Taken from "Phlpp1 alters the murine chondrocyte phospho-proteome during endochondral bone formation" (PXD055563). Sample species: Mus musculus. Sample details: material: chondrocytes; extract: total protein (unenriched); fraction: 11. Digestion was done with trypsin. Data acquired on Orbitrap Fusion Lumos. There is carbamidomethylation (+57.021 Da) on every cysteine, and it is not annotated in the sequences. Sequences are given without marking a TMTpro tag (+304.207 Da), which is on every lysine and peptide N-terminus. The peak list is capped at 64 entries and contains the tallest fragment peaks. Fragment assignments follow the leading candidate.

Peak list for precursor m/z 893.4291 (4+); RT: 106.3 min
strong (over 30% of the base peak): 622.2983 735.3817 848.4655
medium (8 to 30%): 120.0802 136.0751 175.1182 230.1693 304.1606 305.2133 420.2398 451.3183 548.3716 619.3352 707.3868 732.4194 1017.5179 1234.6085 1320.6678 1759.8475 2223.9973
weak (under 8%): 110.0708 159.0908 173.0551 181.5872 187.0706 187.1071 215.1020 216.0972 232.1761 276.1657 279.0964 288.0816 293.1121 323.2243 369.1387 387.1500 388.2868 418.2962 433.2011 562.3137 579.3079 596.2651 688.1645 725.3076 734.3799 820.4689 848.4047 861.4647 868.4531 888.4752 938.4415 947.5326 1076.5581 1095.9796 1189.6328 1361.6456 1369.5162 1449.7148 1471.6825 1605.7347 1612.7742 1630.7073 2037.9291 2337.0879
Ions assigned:
- 120.0802: immonium F
- 136.0751: immonium Y
- 173.0551: int(DG)
- 175.1182: y1
- 187.0706: int(GE)
- 187.1071: int(VD-CO)
- 215.1020: int(VD)
- 279.0964: int(YD)
- 288.0816: int(DGD)
- 293.1121: int(EY)
- 304.1606: y2
- 305.2133: intact tag
- 387.1500: int(VDGD)
- 420.2398: b1
- 433.2011: y3
- 579.3079: y6^2+
- 596.2651: y4
- 622.2983: b3
- 707.3868: a4
- 725.3076: y5
- 735.3817: b4
- 820.4689: a5
- 848.4655: b5
- 888.4752: int(YEYK)
- 947.5326: b6
- 1234.6085: b9
- 1320.6678: y7
- 1449.7148: y8
- 1612.7742: y9
- 1759.8475: y10
- 2037.9291: y12
- 2223.9973: y14
- 2337.0879: y15
Leading candidate: DSDLLVDGDLGEYDFYEYKEYEER (99%)
Mods: only the fixed ones | Precursor mass error: +0.4 ppm | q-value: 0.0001 | Order not shown by the fragments: S2-D3, D7-D9, G11-E12, Y13-D14